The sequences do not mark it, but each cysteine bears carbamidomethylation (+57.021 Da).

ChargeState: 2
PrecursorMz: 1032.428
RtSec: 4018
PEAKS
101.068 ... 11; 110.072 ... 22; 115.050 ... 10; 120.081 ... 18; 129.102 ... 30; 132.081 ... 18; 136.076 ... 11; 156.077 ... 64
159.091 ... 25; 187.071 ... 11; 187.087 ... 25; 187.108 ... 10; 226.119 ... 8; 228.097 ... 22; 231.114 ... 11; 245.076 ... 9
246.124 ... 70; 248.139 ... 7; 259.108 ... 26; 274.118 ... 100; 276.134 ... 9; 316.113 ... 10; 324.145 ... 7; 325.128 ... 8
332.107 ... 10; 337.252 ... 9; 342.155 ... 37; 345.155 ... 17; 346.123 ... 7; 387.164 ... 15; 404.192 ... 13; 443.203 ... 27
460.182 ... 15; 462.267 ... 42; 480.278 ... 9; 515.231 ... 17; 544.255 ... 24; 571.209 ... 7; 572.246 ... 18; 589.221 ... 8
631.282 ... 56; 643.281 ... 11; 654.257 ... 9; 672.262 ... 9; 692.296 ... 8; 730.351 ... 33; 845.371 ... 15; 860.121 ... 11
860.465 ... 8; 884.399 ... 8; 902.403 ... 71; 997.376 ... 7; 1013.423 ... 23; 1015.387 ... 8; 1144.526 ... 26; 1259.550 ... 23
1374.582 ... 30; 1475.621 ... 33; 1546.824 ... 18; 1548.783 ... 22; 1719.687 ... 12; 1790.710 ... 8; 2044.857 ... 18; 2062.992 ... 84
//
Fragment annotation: 156.077 is y1; 342.155 is y2; 443.203 is y3; 544.255 is y4; 631.282 is y5; 730.351 is y6; 845.371 is y7; 902.403 is y8; 1144.526 is y10; 1259.550 is y11; 1374.582 is y12; 1475.621 is y13; 1719.687 is y15; 274.118 is b2; 345.155 is b3; 460.182 is b4; 589.221 is b5; 324.145 is y2-H2O; 1013.423 is y9-H2O; 571.209 is b5-H2O; 672.262 is b6-H2O; 246.124 is a2; 187.071 is internal AD; 187.108 is internal VS; 245.076 is internal DE; 316.113 is internal ADE; 332.107 is internal TDD; 346.123 is internal DET; 110.072 is imm H; 159.091 is imm W
ID: SWADETDDLEGDVSTTWH
Probability: 0.99
Runners-up: -
Chemical formula: C88H122N22O36
Monoisotopic mass: 2062.8392 Da
Matched intensity: 59%
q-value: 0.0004
Organism: Mus musculus

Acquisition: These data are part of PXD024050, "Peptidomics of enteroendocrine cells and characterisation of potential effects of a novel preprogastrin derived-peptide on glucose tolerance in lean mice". Material from Mus musculus was analysed. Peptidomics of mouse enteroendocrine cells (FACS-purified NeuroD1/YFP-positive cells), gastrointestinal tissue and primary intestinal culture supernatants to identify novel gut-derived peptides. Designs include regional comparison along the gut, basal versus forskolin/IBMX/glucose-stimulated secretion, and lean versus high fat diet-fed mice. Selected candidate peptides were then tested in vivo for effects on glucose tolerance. Protease treatment was omitted before the peptides were measured. Instrument | Q Exactive.